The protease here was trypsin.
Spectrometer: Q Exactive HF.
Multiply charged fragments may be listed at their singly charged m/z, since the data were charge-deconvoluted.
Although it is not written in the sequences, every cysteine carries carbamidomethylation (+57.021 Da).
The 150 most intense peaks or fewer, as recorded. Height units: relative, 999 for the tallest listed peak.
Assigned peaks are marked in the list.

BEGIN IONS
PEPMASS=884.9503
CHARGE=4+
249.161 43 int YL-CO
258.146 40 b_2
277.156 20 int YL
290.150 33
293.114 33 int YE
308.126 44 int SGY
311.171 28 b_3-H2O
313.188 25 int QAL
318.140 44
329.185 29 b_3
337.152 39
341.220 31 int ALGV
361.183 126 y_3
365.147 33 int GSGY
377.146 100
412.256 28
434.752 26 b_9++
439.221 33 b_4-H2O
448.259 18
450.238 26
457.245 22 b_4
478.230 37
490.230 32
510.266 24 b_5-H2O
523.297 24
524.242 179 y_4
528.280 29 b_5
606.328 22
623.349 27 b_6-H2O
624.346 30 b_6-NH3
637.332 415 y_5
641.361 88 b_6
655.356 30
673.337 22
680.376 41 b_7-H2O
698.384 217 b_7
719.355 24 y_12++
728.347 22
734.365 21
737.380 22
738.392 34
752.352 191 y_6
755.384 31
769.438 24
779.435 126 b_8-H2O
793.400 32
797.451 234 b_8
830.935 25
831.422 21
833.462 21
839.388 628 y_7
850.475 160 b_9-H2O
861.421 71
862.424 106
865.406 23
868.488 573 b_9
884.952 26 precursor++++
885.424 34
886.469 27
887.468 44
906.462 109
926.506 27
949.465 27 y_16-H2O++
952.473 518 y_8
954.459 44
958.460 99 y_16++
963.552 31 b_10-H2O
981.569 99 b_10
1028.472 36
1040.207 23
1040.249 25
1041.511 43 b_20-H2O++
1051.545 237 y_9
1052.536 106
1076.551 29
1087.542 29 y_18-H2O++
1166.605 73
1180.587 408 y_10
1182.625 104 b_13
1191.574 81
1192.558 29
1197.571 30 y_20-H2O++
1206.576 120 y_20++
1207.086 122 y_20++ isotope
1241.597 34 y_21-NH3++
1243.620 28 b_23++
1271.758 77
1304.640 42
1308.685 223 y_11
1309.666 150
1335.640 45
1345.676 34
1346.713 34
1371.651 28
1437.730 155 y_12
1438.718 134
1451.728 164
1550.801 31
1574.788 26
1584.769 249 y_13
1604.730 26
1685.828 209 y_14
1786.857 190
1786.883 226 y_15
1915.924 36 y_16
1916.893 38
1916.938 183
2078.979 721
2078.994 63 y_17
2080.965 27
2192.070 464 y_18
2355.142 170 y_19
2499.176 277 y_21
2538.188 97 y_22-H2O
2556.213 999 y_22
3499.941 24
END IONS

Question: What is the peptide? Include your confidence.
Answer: EKAQALGVAIGSGYLYETTFEKEVISDLYGER [confident]

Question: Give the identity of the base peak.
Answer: Assignment for m/z 2556.213: y_22, i.e. the last 22 residues (GSGYLYETTFEKEVISDLYGER), charge 1+.

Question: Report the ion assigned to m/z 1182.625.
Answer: The signal at m/z 1182.625 is annotated b_13: the first 13 residues (EKAQALGVAIGSG), charge 1+.

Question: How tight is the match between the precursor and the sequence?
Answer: With a calculated m/z of 884.9503, the error comes to 0.0 ppm.